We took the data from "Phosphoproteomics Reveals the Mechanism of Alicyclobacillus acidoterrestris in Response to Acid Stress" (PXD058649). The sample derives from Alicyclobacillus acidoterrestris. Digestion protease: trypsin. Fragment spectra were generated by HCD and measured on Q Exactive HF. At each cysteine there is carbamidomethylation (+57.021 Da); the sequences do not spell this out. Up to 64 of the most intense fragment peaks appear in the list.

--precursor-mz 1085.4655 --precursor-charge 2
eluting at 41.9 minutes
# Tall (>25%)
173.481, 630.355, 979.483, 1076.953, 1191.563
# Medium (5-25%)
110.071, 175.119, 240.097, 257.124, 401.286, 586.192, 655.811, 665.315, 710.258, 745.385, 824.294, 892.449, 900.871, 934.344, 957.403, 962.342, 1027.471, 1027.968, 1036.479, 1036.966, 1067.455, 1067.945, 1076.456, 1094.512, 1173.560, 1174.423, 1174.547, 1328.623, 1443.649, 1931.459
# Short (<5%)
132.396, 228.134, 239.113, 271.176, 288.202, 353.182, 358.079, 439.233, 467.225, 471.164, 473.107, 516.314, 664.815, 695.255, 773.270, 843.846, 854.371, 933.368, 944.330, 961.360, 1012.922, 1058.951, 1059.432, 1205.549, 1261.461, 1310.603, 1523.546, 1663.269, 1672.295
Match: QQLNY(+79.97)DHPDSFDNDLLR
Conf.: near certain
Alternative assignments: none found
Modified residues: phosphorylation on Y5
Molecular formula: C90H133N26O35P
Mass error: +0.0 ppm
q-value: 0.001
Matched peaks: {"1191.563": "y10", "1076.953": "precursor-NH3++", "630.355": "y5", "979.483": "y8", "1076.456": "precursor-H2O++", "1328.623": "y11", "401.286": "y3", "962.342": "b7-NH3", "175.119": "y1", "710.258": "b5-NH3", "824.294": "b6-H2O", "957.403": "y15++", "1094.512": "y9", "1036.479": "precursor-H3PO4++", "1174.423": "b9-NH3", "900.871": "y14++", "1173.560": "y10-H2O", "1443.649": "y12", "655.811": "y11-H2O++", "586.192": "int. LNY(+79.97)D", "110.071": "immonium H", "892.449": "y7", "745.385": "y6", "1174.547": "y10-NH3", "665.315": "y11++ isotope", "240.097": "b2-NH3", "257.124": "b2", "664.815": "y11++", "473.107": "int. NY(+79.97)D", "516.314": "y4", "471.164": "int. LNY(+79.97)", "1523.546": "b12-NH3", "239.113": "b2-H2O", "288.202": "y2", "1310.603": "y11-H2O", "961.360": "b7-H2O", "843.846": "y13++", "353.182": "b3-NH3", "228.134": "int. LN", "271.176": "y2-NH3", "1012.922": "y16-NH3++", "358.079": "int. NY(+79.97)", "467.225": "b4-NH3", "1261.461": "b10-NH3"}